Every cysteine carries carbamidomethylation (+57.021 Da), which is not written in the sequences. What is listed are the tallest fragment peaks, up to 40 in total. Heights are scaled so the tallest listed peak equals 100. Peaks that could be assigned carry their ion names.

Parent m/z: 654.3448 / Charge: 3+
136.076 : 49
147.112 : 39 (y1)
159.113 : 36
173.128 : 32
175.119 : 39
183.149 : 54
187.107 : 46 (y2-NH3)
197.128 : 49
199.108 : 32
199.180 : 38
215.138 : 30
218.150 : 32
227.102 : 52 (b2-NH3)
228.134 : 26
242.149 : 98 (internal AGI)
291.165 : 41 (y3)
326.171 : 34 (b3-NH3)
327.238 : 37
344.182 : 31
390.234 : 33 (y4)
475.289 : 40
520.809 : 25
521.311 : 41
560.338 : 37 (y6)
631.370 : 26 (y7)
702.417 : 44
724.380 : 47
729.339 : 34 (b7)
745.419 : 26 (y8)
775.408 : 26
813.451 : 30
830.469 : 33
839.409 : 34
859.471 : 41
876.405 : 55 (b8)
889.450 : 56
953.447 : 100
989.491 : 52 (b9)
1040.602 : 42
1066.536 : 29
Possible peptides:
1) KDVGDVDFLINNAGIVSGK [0.90]
Mods: none | Matched intensity: 35% | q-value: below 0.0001 | Precursor neutral mass: 1960.013 Da

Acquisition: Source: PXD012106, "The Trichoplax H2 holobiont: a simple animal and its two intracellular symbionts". This sample is of Trichoplax sp. H2 origin. Recorded for this sample: material: whole animals. The proteins had been digested by trypsin. The peptide ions were fragmented by HCD; the mass spectrometer was Q Exactive.